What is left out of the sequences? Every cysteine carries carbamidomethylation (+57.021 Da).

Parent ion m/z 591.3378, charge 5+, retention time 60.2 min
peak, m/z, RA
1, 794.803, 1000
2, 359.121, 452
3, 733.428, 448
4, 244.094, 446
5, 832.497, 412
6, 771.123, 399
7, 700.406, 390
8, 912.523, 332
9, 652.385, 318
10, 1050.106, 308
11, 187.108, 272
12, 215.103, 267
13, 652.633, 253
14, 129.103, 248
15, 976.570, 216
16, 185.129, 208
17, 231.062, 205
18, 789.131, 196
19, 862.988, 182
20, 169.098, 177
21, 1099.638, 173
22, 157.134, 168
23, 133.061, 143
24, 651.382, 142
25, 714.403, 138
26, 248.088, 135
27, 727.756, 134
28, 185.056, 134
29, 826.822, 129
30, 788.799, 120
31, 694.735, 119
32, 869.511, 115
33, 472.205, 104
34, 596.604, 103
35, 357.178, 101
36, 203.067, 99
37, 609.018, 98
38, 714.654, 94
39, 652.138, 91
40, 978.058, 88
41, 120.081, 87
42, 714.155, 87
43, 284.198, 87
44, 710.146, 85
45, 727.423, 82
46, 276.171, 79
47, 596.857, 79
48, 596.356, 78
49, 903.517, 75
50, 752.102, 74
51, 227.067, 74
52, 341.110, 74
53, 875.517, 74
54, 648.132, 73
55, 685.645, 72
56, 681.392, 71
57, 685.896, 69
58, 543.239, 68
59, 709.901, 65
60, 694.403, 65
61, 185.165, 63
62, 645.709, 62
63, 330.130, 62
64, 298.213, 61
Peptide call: VDDQIAIVFKVFNRYLEVMRKLQK
Estimated confidence: strong
Calculated mass: 2951.6419 Da; Mass error: +3.6 ppm; Protein match: Serine/threonine-protein phosphatase 2A activator (PTPA, Q15257); Position in protein: 209-232; Neutral mass: 2951.653 Da; Order taken from the database: V1-D2, F12-K24
Assignments: 120.08: F immonium, 129.10: y1-H2O, 157.13: int. IA-CO, 185.13: int. IA, 187.11: a2, 203.07: int. DD-CO, 215.10: b2, 231.06: int. DD, 244.09: int. DQ, 276.17: int. FK, 284.20: int. AIV, 298.21: int. IAI, 330.13: b3, 357.18: int. DQI, 359.12: int. DDQ, 472.21: int. DDQI, 651.38: y15^3, 700.41: y16^3, 733.43: y17^3, 771.12: y18^3, 794.80: y19^3, 832.50: y20^3, 862.99: y13^2, 903.52: y14-H2O^2, 912.52: y14^2, 976.57: y15^2, 1050.11: y16^2, 1099.64: y17^2

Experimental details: This sample is of Homo sapiens origin. Proteins were cut into peptides with trypsin. Precursors were fragmented using HCD.